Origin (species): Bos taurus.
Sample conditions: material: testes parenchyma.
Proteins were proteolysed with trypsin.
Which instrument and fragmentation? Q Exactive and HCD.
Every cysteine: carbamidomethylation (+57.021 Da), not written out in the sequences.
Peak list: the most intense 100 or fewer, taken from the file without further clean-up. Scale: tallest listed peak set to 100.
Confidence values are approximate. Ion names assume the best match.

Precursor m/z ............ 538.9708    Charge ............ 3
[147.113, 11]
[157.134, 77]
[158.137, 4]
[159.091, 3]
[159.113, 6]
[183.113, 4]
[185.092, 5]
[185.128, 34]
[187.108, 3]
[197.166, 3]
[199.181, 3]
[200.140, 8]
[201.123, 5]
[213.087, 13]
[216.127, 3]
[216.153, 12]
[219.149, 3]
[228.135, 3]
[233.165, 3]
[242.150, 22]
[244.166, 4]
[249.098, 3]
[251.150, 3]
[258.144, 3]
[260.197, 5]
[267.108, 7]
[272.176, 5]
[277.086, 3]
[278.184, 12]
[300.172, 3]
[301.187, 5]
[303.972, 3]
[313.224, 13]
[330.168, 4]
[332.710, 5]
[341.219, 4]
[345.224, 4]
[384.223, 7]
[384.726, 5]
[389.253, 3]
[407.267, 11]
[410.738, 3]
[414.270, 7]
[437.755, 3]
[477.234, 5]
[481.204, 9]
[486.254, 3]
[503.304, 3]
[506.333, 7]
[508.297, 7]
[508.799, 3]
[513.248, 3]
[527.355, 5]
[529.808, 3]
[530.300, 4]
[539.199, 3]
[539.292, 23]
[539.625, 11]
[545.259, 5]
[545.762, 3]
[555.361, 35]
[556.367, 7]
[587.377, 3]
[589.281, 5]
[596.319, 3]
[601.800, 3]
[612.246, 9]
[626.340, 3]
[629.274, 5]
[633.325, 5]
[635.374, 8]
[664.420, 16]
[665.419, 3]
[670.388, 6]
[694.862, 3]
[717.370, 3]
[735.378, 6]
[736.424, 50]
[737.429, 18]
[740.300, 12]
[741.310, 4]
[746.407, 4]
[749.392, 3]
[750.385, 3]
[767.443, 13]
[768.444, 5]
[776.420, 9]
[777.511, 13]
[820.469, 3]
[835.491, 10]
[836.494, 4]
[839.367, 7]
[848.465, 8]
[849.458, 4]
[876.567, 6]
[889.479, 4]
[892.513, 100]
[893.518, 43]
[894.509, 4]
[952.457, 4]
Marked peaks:
* 278.184 = y5(2+)
* 345.224 = y3
* 384.223 = y7(2+)
* 384.726 = y7(2+) 13C
* 555.361 = y5
* 556.367 = y5 13C
* 670.388 = y6
* 717.370 = b8-18
* 735.378 = b8
* 767.443 = y7
* 768.444 = y7 13C
* 820.469 = a9
* 848.465 = b9
Candidate sequences:
1. GVPHSLSGLPDPLVAR [good, 90%]
Formula: C72H119N21O21
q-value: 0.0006
From protein: Kinase D-interacting substrate of 220 kDa (KIDINS220, A0A3Q1M127)
Location: 1626-1641
Species: Bos taurus
Neutral mass: 1613.891 Da
Likely also present: HEVDMQVLHLLGPK/3 at m/z 539.29, with y1 147.113, y2 244.166, b2 267.108, y3 301.187, y4 414.270, b4 481.204, y5 527.355, b5 612.246, b6 740.300, b7 839.367, y8 876.567, b8 952.457